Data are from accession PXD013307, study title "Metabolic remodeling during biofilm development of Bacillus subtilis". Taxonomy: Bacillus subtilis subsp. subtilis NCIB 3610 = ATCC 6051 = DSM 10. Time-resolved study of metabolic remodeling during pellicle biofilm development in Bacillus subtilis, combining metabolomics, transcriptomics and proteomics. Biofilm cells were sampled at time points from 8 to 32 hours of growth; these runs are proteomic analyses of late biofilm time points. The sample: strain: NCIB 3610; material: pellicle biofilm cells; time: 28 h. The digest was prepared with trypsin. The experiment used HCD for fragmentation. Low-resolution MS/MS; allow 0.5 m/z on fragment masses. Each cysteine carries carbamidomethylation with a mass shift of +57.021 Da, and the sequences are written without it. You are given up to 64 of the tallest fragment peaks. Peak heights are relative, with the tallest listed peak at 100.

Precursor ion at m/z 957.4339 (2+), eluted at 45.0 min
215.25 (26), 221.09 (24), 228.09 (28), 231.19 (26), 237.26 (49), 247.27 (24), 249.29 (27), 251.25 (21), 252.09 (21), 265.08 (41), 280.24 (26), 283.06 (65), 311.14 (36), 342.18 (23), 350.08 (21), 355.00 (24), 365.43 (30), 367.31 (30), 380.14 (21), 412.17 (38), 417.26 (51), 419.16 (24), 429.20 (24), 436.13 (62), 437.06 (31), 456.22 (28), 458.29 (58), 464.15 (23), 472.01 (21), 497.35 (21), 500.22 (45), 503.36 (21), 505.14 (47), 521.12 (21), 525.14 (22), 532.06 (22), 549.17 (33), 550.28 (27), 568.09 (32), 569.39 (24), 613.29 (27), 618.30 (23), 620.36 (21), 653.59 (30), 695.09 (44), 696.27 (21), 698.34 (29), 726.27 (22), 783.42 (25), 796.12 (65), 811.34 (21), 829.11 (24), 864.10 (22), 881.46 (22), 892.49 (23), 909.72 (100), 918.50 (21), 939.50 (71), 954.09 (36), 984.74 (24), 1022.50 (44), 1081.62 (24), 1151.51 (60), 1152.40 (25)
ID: YTYDGYEILTYDAGNR
Estimated confidence: 0.99
Modified residues: none | Chemical formula: C86H120N20O30 | Error: +2.8 ppm | Explained intensity: 23% | Bonds covered: 7 of 15 | Protein match: Probable metal-binding protein YrpE (yrpE, O05410) | Location: 164-179 | Organism: Bacillus subtilis | Observed mass: 1912.853 Da
Fragment matches:
417.26	y4
532.06	y5
695.09	y6
796.12	y7
1022.50	y9
1151.51	y10
265.08	b2
525.14	b4-H2O
237.26	a2
892.49	b7 or y8-NH3
696.27	y6 isotope
1152.40	y10 isotope